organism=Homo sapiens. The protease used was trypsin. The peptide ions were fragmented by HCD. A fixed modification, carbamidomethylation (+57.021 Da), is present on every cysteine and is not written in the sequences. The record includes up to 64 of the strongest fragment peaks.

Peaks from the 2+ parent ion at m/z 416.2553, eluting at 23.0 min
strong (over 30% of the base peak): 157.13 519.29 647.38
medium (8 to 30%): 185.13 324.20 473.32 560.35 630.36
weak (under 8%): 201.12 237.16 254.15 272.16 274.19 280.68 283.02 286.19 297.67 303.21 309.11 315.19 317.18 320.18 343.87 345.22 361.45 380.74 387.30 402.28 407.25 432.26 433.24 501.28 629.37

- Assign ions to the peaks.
  y2 +RK at 303.21, y3 +V at 402.28, y4 +A at 473.32, y4 2+ at 237.16, y5 +S at 560.35, y5 2+ at 280.68, y6 +S at 647.38, y6 2+ at 324.20, y7 2+ +I at 380.74, b2 +AI at 185.13, b3 +S at 272.16, y2-NH3 at 286.19, y6-H2O at 629.37, y6-NH3 at 630.36, y6-H2O 2+ at 315.19, b3-H2O at 254.15, a2 at 157.13, prec-H2O 2+ at 407.25, internal IS at 201.12

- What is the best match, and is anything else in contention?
  AISSAVRK
Confidence: near certain, 99%

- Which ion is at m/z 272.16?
  The peak at m/z 272.16 comes from b3, that is, the first 3 residues (AIS), charge 1+.

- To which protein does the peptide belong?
  Fructose-1,6-bisphosphatase isozyme 2 (FBP2, O00757), residues 44 to 51 (shared; other genes: 1).

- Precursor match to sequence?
  Calc. m/z 416.2560, error -1.6 ppm.